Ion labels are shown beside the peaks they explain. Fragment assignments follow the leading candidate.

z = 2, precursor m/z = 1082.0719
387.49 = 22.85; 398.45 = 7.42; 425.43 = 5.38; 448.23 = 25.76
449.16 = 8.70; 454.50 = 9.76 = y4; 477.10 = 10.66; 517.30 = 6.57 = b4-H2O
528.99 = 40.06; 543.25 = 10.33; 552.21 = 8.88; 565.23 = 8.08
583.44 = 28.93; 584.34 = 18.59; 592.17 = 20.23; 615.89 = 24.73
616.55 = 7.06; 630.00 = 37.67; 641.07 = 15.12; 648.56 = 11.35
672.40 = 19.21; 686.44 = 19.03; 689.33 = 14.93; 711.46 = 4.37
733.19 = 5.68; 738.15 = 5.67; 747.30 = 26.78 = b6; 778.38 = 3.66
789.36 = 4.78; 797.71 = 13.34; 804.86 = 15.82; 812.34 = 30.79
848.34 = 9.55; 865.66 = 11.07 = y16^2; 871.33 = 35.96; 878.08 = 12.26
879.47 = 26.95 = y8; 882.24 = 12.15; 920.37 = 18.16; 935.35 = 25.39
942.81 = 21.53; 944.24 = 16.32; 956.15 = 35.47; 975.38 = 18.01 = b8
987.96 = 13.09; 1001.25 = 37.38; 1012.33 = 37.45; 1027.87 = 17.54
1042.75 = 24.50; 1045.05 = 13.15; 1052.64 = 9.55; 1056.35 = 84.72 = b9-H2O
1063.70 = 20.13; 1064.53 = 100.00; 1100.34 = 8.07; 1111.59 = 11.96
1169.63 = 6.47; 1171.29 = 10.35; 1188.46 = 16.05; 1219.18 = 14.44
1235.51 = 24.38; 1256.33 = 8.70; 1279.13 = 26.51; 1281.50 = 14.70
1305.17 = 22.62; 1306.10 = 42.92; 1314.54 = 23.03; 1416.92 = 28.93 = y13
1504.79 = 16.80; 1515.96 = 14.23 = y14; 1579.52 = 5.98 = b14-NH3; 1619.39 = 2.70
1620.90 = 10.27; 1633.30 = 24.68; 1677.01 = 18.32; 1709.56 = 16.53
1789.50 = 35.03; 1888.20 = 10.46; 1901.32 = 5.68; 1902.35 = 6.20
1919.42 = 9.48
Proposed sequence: [+42.0106]-M[+15.9949]EDTLVNNVPLPNTLPLPK - 40%
Precursor neutral mass: 2162.129 Da

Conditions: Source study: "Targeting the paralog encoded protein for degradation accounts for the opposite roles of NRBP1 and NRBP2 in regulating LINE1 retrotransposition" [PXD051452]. Origin (species): Homo sapiens. Sample details: strain: MCF-7; material: cells; extract: immunoprecipitate, in-gel trypsin digest. Peptides were generated by digestion with trypsin. Fragments were measured at unit resolution, so match them within 0.5 m/z.